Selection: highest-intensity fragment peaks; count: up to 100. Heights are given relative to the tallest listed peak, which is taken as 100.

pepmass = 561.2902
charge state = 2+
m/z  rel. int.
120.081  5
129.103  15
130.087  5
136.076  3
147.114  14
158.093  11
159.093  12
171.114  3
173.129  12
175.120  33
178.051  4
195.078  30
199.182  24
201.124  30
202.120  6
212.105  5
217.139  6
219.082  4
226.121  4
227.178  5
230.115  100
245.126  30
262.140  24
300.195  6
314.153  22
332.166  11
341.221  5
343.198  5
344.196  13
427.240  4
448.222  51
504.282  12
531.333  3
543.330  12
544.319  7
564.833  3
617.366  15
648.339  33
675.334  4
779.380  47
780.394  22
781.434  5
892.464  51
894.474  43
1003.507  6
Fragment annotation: 147.114 = y1 | 262.140 = y2 | 448.222 = y3 | 648.339 = y5 | 779.380 = y6 | 892.464 = y7 | 230.115 = b2 | 343.198 = b3 | 129.103 = y1-H2O | 130.087 = y1-NH3 | 1003.507 = y8-NH3 | 212.105 = b2-H2O | 202.120 = a2 | 173.129 = internal SI-CO | 201.124 = internal SI | 219.082 = internal MS | 314.153 = internal IMS-H2O | 332.166 = internal IMS | 159.093 = immonium W
Match: TQIMSIWDK
Est. probability: 0.99
Modified residues: none
Chemical formula: C50H80N12O15S
Calculated monoisotopic mass: 1120.5587 Da
Precursor mass error: +6.4 ppm
Explained intensity: 59%
Backbone bonds with an ion: 6 of 8
Observed mass: 1120.566 Da
Order not shown by the fragments: T1-Q2, S5-I6

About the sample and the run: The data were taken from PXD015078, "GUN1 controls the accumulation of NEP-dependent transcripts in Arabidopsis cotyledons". Derived from Arabidopsis thaliana. Soluble proteins from ground 6 DAS seedlings in HEPES buffer, short SDS-PAGE, in-gel trypsin digestion; nanoLC on a 40 cm C18 column, 60 min gradient, Q Exactive HF DDA (top 30). Cleavage enzyme: trypsin.